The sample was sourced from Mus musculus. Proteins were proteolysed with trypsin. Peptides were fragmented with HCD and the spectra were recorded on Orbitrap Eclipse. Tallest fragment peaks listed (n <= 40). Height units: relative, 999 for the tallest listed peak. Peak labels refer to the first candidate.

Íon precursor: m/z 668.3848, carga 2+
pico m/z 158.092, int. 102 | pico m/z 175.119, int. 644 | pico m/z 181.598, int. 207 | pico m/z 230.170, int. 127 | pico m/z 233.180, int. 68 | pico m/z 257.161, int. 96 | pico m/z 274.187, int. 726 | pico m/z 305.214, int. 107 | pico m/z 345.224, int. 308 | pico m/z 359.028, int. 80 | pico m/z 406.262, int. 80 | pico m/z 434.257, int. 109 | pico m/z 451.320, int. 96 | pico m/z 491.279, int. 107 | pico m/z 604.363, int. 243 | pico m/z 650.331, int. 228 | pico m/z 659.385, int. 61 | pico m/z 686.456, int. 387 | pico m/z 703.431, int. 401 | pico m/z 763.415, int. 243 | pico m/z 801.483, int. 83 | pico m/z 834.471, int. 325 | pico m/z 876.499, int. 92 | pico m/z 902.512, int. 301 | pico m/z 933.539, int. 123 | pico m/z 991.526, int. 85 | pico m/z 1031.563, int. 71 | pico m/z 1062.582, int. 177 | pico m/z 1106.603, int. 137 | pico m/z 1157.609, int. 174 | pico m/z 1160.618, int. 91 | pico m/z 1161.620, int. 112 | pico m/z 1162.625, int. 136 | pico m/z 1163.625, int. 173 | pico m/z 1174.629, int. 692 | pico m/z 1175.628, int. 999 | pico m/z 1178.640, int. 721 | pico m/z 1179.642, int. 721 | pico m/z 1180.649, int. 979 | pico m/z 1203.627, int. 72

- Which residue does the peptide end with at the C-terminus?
  Arginine, symbol R.

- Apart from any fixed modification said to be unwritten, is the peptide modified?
  Yep: a TMTpro tag on the N-terminus.

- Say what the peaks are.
  175.119 y1 +R
274.187 y2 +V
902.512 y8
434.257 b1 +(tmtpro)-E
491.279 b2 +G
604.363 b3 +L
703.431 b4 +V
834.471 b5 +M
933.539 b6 +V
1062.582 b7 +E
158.092 y1-NH3
257.161 y2-NH3
406.262 a1
659.385 prec-H2O^2+
305.214 whole tag

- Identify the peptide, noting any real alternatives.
  1. (tmtpro)-EGLVMVEVR	0.99
Likely also present: (tmtpro)-TEDIITAIR, 2+, precursor 668.39. Ions: b3 650.331, y6 686.456, b4 763.415, y7 801.483, b5 876.499